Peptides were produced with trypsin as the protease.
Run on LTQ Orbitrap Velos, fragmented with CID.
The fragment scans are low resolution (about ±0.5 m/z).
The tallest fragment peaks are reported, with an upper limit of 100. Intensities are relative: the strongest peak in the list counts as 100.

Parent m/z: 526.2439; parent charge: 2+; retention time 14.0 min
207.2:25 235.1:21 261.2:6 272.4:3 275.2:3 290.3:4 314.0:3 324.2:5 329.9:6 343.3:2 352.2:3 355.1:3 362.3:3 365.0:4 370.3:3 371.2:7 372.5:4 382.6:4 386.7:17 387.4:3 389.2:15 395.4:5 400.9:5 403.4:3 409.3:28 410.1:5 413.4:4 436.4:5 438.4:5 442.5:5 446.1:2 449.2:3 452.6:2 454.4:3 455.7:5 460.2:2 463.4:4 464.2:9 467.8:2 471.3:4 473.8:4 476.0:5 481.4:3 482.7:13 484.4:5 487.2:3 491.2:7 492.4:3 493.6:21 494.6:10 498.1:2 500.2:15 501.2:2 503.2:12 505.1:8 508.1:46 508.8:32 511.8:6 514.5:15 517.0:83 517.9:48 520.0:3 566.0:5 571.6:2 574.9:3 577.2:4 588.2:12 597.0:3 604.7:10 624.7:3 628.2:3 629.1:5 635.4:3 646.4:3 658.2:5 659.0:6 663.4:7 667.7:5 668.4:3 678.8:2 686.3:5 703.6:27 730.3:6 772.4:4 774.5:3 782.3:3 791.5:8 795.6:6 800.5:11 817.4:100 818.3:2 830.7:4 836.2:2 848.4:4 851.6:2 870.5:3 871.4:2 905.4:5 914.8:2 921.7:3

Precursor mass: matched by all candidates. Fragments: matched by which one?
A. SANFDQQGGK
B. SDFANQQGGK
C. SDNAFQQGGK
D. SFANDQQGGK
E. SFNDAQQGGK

E, sequence SFNDAQQGGK.

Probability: 99%
Identified fragments:
y3: 261.2
y4: 389.2
y6: 588.2
y7: 703.6
y8: 817.4
y8++: 409.3
y9++: 482.7
b2: 235.1
b4: 464.2
b6: 663.4
b7: 791.5
b8: 848.4
b9: 905.4
y5-NH3: 500.2
y8-NH3: 800.5
b4-H2O: 446.1
a2: 207.2
y5-NH3 isotope: 501.2
y8 isotope: 818.3